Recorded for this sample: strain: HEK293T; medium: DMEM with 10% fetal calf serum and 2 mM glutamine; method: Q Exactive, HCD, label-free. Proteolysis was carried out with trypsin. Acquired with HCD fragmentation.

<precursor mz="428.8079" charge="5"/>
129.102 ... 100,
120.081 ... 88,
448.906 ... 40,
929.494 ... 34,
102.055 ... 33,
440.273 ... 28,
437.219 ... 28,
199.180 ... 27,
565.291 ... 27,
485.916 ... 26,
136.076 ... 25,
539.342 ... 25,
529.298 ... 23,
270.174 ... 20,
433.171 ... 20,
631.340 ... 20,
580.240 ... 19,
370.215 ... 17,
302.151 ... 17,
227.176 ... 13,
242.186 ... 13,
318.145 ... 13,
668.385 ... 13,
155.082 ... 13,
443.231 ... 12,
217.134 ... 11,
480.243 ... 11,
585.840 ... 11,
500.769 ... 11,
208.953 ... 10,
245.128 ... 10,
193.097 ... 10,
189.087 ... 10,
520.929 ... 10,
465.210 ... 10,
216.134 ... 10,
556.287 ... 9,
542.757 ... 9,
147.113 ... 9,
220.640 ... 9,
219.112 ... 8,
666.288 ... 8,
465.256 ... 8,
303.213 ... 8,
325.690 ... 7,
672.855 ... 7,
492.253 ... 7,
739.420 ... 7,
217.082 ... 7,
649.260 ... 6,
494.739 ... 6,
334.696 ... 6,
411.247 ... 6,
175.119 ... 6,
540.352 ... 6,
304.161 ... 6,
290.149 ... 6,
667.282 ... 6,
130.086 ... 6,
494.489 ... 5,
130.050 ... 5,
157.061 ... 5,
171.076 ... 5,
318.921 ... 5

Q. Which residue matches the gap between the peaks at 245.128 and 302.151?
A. The residue matching the gap of 57.023 is glycine (G), residue mass 57.021.

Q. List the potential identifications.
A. FPGYDSESKEFNAEVHRK
Est. probability: 98%

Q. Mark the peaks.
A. imm(E) = 102.055 | imm(F) = 120.081 | y1-H2O = 129.102 | y1-NH3 = 130.086 | imm(Y) = 136.076 | y1 = 147.113 | int. PG = 155.082 | int. SE-CO = 189.087 | int. SK = 216.134 | int. SE = 217.082 | a2 = 217.134 | y3++ = 220.640 | b2 = 245.128 | y4++ = 270.174 | b3 = 302.151 | y2 = 303.213 | int. PGY = 318.145 | y5-H2O++ = 325.690 | y5++ = 334.696 | y6++ = 370.215 | int. PGYD = 433.171 | a4 = 437.219 | y3 = 440.273 | y11+++ = 448.906 | b4 = 465.210 | y8-NH3++ = 492.253 | y8++ = 500.769 | y13+++ = 520.929 | y4 = 539.342 | y9-H2O++ = 556.287 | y9++ = 565.291 | b5 = 580.240 | b6-H2O = 649.260 | y5 = 668.385 | y11++ = 672.855 | y6 = 739.420